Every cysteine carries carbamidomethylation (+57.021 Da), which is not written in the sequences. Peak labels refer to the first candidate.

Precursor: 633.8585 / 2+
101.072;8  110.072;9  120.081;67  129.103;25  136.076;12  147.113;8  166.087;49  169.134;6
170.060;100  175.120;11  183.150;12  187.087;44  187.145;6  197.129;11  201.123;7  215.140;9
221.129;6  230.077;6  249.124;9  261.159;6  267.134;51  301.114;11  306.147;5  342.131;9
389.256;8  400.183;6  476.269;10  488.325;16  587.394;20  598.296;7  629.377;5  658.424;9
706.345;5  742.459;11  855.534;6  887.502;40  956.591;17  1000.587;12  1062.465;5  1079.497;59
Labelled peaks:
- 120.081: imm(F)
- 267.134: y2
- 166.087: y1
- 887.502: b8
- 587.394: b5
- 488.325: b4
- 1000.587: b9
- 301.114: internal-AND
- 249.124: y2-H2O
- 658.424: b6
- 389.256: b3
- 400.183: internal-VAND
Assignment: KFIVVANDITF
Match confidence: secure
Chemical formula: C61H95N13O16; Mass error: +0.4 ppm; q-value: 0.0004; Precursor neutral mass: 1265.702 Da

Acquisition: Biological source: Sordaria macrospora. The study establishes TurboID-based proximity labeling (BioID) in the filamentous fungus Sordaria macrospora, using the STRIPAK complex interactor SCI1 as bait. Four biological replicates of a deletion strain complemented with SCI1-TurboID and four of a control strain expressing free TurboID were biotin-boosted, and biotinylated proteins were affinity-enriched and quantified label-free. Conditions of this sample: material: mycelium; medium: Sordaria Westergaard's medium with 50 nM biotin and 40 mg/L arginine; time: 4 days growth; treatment: biotin boost 10 µM, 30 min; extract: biotin affinity purification (Strep-Tactin). enzyme=trypsin. The mass spectrometer was Q Exactive HF. These are deconvoluted peaks, so an ion of higher charge, the precursor included, can appear at its 1+ m/z.